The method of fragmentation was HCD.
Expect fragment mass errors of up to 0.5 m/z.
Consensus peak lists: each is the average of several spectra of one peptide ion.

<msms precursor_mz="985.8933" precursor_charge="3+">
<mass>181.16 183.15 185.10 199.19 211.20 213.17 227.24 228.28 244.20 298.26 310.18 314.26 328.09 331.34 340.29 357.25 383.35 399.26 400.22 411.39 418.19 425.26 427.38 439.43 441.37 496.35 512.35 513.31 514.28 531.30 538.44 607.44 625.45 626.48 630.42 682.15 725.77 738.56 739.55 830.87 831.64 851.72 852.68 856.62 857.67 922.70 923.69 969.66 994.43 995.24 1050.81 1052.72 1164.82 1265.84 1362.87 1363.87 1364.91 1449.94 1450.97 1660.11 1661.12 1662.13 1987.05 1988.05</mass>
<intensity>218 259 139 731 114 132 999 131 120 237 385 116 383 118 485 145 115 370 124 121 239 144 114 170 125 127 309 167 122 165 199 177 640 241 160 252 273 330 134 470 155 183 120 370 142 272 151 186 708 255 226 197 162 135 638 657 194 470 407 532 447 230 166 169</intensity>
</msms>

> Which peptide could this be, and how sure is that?
LIIVSSNEIPTEPISPTIEALILLHDK (99%)

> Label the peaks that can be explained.
a2 = 199.19; b2 = 227.24; y2-H2O = 244.20; b3 = 340.29; y3 = 399.26; y3 isotope = 400.22; a4 = 411.39; b4 = 439.43; y4 = 512.35; y5-H2O = 607.44; y5 = 625.45; y5 isotope = 626.48; y12^2 = 682.15; y13^2 = 725.77; y6 = 738.56; y6 isotope = 739.55; y15^2 = 830.87; y7 = 851.72; y7 isotope = 852.68; b8 = 856.62; b8 isotope = 857.67; y8 = 922.70; y8 isotope = 923.69; b9 = 969.66; y18^2 = 994.43; y19^2 = 1050.81; y10 = 1164.82; y11 = 1265.84; y12 = 1362.87; y12 isotope = 1363.87; y13 = 1449.94; y13 isotope = 1450.97; y15 = 1660.11; y15 isotope = 1661.12; y18 = 1987.05; y18 isotope = 1988.05

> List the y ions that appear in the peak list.
y3, y4, y5, y6, y7, y8, y10, y11, y12, y13, y15, y18 and y19.